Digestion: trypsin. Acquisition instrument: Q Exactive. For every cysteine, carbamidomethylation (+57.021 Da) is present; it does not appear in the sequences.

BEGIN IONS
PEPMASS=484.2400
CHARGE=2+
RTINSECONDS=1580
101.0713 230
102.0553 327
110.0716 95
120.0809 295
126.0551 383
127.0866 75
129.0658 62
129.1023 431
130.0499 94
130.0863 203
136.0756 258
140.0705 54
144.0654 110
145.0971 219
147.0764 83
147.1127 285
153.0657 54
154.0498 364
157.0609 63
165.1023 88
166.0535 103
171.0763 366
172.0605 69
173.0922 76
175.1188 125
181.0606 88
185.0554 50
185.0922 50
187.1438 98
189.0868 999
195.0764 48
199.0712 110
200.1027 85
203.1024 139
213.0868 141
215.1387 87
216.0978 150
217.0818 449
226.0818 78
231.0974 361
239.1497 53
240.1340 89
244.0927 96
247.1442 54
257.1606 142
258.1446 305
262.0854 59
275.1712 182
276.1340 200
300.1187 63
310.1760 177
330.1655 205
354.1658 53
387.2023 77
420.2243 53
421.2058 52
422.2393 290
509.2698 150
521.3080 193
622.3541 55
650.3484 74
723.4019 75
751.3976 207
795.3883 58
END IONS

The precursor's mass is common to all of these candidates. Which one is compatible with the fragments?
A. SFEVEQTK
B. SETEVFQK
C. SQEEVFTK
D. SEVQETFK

Answer: B
b and y ions matched: 1 for A, 7 for B, 2 for C and 3 for D.

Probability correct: 0.99
Annotated peaks: immonium Q = 101.0713, immonium E = 102.0553, immonium F = 120.0809, y1-H2O = 129.1023, y1-NH3 = 130.0863, y1 = 147.1127, a2 = 189.0868, b2-H2O = 199.0712, b2 = 217.0818, y2-H2O = 257.1606, y2-NH3 = 258.1446, y2 = 275.1712, b3-H2O = 300.1187, TEV internal = 330.1655, y3 = 422.2393, y4 = 521.3080, y5 = 650.3484, y6 = 751.3976